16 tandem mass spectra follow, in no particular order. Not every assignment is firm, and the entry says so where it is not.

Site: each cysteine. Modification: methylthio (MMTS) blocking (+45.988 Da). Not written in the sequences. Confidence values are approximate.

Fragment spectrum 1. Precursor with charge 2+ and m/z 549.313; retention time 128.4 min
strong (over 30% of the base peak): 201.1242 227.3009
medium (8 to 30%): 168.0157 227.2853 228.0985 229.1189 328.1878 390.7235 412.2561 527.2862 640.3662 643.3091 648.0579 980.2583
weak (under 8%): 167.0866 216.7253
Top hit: LSGSIPPELGK
Conf.: 0.60
Fragment matches: {"201.1242": "b2", "640.3662": "y6"}

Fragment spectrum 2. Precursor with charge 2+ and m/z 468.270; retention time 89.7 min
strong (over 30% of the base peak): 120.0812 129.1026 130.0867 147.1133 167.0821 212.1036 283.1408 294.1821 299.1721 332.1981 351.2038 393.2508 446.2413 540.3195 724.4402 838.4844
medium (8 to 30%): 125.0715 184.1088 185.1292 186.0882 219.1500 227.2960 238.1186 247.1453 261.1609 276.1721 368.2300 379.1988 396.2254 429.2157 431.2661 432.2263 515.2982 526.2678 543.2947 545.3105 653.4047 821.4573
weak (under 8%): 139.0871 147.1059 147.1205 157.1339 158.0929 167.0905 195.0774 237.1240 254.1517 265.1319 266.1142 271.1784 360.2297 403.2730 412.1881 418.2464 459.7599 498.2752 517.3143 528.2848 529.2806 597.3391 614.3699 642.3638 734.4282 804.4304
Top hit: unknown

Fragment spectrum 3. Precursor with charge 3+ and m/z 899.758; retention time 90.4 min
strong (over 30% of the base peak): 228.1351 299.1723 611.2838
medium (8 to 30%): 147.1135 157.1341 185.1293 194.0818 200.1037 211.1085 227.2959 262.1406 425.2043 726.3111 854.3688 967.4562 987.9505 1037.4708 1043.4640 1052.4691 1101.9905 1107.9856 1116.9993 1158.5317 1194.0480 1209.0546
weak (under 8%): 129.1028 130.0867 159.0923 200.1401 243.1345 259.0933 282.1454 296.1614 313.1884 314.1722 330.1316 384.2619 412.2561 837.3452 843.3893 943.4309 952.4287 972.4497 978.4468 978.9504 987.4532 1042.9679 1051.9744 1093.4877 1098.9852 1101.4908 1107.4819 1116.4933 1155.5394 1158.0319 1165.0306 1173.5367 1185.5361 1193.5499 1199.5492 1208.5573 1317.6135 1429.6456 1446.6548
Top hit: none found

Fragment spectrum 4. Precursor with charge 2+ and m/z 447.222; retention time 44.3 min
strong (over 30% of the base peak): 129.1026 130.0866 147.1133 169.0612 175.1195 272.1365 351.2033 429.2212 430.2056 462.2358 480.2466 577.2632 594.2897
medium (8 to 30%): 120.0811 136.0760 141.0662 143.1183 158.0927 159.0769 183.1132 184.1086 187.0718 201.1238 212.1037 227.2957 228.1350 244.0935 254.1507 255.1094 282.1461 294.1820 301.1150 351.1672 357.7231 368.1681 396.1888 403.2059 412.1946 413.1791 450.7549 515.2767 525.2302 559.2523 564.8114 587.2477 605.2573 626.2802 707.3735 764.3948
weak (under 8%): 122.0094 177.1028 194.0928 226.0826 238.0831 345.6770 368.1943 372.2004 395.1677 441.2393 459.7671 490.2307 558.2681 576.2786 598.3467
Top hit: unassigned

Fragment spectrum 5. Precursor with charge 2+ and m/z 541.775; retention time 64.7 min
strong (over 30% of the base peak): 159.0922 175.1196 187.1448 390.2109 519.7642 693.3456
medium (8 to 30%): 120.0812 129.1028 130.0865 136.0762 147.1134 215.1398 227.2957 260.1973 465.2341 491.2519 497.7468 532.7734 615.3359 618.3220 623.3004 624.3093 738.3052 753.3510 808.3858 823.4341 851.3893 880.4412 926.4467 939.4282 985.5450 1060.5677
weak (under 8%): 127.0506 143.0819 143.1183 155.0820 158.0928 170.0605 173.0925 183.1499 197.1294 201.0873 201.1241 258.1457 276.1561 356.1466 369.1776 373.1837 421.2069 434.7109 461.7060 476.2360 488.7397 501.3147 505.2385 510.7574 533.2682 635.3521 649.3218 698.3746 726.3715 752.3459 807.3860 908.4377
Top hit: FKNMATTNR
Conf.: 0.55
Runners-up: ATSGTNFKEK (prob. 0.10)
More than one peptide fits the precursor and some of the fragments.
Fragment matches under the best match: {"120.0812": "immonium F", "158.0928": "y1-NH3", "175.1196": "y1", "373.1837": "b3-NH3", "390.2109": "b3", "491.2519": "y4", "532.7734": "prec-H2O²⁺", "533.2682": "prec-NH3²⁺", "693.3456": "b6", "807.3860": "y7", "880.4412": "a8", "908.4377": "b8"}

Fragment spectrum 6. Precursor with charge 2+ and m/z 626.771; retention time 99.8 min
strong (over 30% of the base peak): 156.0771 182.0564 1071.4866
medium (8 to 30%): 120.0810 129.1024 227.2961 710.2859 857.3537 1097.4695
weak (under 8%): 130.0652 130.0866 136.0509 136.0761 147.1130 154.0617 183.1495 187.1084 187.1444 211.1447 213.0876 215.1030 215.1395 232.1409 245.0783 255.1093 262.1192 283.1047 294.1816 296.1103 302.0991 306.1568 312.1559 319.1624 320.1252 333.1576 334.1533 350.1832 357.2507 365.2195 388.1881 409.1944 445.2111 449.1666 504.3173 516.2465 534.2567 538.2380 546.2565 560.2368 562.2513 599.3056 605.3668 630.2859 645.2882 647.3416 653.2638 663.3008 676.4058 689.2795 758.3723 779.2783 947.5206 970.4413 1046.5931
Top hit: no peptide assigned

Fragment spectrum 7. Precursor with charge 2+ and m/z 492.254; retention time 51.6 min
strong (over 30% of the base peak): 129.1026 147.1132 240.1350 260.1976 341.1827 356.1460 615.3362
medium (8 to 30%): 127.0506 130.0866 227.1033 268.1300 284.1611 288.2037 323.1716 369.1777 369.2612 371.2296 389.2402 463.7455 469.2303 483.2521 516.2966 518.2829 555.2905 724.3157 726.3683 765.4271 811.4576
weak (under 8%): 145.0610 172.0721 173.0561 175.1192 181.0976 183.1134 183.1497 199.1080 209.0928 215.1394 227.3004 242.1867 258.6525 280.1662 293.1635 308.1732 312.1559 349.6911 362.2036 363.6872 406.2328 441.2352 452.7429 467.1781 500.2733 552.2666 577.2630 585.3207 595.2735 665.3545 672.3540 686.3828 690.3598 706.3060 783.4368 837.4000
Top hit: KSYSEELK
Conf.: 0.75
Fragment matches: {"129.1026": "y1-H2O", "130.0866": "y1-NH3", "147.1132": "y1", "199.1080": "b2-NH3", "242.1867": "y2-H2O", "260.1976": "y2", "371.2296": "y3-H2O", "389.2402": "y3", "467.1781": "int. SYSE", "483.2521": "prec-H2O²⁺", "500.2733": "y4-H2O", "518.2829": "y4", "577.2630": "b5-H2O", "595.2735": "b5", "706.3060": "b6-H2O", "724.3157": "b6", "837.4000": "b7"}

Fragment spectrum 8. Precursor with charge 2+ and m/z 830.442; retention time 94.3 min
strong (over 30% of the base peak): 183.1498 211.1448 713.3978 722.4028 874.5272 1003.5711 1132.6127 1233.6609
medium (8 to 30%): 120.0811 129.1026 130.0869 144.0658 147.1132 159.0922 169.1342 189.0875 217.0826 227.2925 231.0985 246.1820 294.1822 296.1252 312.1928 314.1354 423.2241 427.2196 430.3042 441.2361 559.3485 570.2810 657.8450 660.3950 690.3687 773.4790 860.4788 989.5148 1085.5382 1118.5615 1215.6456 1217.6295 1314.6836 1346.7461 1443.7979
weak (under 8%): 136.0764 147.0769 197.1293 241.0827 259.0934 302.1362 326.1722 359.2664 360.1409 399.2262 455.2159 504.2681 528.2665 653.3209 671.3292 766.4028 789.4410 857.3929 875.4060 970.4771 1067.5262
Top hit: none found

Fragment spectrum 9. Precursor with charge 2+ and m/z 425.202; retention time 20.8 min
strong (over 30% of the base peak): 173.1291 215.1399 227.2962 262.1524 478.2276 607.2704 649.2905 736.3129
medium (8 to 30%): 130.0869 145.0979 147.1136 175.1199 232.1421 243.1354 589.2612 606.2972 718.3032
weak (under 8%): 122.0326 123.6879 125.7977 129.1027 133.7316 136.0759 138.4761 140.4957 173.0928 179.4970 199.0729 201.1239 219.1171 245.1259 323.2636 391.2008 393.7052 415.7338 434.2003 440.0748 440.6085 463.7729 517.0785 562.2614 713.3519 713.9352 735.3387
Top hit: LEESESR
Conf.: 0.98
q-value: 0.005
Fragment matches: {"175.1199": "y1", "215.1399": "a2", "243.1354": "b2", "245.1259": "y2-NH3", "262.1524": "y2", "478.2276": "y4", "589.2612": "y5-H2O", "607.2704": "y5", "718.3032": "y6-H2O", "736.3129": "y6"}

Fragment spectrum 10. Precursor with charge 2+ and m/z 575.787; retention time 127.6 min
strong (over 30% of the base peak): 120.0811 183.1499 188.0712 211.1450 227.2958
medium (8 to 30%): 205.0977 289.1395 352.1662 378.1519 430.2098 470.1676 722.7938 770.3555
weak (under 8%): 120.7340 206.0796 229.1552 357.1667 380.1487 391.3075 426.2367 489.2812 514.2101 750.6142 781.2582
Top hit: not identified

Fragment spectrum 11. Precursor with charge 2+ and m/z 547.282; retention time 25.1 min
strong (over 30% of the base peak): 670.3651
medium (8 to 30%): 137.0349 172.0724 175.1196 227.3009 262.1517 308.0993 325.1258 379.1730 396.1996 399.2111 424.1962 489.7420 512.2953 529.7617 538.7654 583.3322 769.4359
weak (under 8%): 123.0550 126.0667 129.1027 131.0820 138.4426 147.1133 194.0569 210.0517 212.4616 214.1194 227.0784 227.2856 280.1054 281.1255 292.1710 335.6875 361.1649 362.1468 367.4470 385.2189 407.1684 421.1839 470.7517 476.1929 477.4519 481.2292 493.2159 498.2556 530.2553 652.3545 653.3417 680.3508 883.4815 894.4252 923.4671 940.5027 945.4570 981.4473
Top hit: none found

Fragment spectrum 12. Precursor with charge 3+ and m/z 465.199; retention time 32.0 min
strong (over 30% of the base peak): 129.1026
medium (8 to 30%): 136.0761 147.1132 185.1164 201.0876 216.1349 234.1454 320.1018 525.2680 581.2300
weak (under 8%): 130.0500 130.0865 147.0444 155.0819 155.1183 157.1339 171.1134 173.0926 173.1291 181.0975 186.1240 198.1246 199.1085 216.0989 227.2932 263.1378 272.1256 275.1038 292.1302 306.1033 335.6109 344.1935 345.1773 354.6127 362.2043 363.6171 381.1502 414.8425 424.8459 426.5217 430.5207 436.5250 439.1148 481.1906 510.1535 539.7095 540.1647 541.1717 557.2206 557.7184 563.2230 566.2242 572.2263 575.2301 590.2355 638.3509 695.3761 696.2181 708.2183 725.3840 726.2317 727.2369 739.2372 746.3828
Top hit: unidentified

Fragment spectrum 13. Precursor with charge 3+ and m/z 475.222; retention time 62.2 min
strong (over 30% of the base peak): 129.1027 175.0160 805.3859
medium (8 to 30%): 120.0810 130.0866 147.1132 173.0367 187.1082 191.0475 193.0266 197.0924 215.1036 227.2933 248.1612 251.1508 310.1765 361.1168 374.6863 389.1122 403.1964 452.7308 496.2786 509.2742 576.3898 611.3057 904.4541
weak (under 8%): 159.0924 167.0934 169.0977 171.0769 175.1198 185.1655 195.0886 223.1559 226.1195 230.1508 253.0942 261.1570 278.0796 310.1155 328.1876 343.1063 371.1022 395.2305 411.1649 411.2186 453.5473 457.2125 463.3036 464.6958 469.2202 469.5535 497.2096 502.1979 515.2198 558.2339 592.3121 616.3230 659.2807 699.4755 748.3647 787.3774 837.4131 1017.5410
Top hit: none found

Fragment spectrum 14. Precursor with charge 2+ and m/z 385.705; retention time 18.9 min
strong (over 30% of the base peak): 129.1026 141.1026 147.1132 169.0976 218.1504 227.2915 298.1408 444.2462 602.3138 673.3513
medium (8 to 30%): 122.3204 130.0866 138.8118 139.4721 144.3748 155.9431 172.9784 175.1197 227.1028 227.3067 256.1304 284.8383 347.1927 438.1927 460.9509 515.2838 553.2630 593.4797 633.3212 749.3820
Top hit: PASAPEAK
Conf.: 0.90
Fragment matches: {"129.1026": "y1-H2O", "130.0866": "y1-NH3", "141.1026": "a2", "147.1132": "y1", "169.0976": "b2", "218.1504": "y2", "227.1028": "int. PE", "256.1304": "b3", "298.1408": "int. APE", "347.1927": "y3", "444.2462": "y4", "515.2838": "y5", "553.2630": "b6", "602.3138": "y6", "673.3513": "y7"}

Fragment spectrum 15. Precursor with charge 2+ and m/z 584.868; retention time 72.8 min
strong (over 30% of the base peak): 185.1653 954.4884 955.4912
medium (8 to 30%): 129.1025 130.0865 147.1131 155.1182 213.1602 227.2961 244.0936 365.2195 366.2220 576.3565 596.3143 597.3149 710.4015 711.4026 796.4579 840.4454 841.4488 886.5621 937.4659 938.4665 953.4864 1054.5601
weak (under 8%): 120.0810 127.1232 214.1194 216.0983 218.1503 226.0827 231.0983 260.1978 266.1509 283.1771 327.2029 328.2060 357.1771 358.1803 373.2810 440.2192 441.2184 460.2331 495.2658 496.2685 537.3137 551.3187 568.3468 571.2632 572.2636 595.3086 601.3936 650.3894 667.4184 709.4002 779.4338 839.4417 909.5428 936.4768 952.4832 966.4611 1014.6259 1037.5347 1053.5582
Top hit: LVLNNIEILK
Conf.: 0.65
Fragment matches: {"129.1025": "y1-H2O", "130.0865": "y1-NH3", "147.1131": "y1", "185.1653": "a2", "213.1602": "b2", "260.1978": "y2", "327.2029": "int. VLN", "357.1771": "int. NIE", "373.2810": "y3", "576.3565": "prec-NH3²⁺", "650.3894": "b6-NH3", "667.4184": "b6", "779.4338": "b7-NH3", "796.4579": "b7", "909.5428": "b8"}

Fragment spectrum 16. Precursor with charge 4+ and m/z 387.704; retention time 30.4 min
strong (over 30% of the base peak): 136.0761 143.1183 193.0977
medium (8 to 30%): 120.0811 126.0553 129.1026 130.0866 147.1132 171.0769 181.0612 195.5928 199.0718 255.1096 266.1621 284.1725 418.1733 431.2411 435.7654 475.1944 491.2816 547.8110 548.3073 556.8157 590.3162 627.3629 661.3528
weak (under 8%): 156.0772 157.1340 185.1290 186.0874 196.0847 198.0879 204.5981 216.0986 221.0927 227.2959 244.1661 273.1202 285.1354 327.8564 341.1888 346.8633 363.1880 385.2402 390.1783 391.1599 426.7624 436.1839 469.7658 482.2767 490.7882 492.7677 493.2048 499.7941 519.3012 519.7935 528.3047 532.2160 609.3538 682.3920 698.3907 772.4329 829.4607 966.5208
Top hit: no reliable match

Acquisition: Sample: Arabidopsis thaliana. Experimental condition: strain: Col-0; material: seedlings, 7-day-old; extract: streptavidin pull-down of biotinylated proteins, on-bead trypsin digest. Enzyme: trypsin. Fragmentation was carried out by HCD, with Orbitrap Exploris 480 as the instrument.